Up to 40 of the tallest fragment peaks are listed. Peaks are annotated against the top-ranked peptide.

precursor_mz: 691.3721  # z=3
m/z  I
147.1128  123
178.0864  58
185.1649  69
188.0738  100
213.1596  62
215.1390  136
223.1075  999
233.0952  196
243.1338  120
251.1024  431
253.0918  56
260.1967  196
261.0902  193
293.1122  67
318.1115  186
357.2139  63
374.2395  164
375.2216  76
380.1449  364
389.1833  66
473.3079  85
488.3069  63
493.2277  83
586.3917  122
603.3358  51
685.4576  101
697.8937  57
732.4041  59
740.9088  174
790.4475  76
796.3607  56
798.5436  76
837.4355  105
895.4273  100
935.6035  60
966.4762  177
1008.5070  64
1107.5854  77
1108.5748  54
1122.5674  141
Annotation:
147.1128: y1
260.1967: y2
374.2395: y3
473.3079: y4
586.3917: y5
685.4576: y6
798.5436: y7
935.6035: y8
740.9088: y14 2+
790.4475: y15 2+
251.1024: b2
380.1449: b3
493.2277: b4
357.2139: y3-NH3
233.0952: b2-H2O
223.1075: a2
185.1649: internal LV-CO
213.1596: internal LV
215.1390: internal EL-CO
243.1338: internal EL
293.1122: internal YE
Potential peptides:
- SYELVSGGTENHLVLVNLK (almost certain, 99%)
Mods: none
Precursor mass error: -0.2 ppm
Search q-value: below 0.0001
Protein match: Serine hydroxymethyltransferase (LOC100499634, A0A0R4J3Y9)
Position in protein: 375-393
Protein's organism: Glycine max
Precursor neutral mass: 2071.094 Da
Order taken from the database: S1-Y2, S6-N11
Likely co-fragmented peptide: MEGVESFDIDLK (2+), giving b2 261.0902, b3 318.1115, y3 375.2216, y4 488.3069, y5 603.3358, y7 837.4355, y8 966.4762, y10 1122.5674

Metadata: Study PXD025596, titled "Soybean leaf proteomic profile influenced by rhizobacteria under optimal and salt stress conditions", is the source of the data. organism=Glycine max. Sample details: material: leaf; setting: growth chamber, vermiculite; time: 28 days after planting. Enzymatic digestion was performed using trypsin. The measurements were made on Q Exactive HF.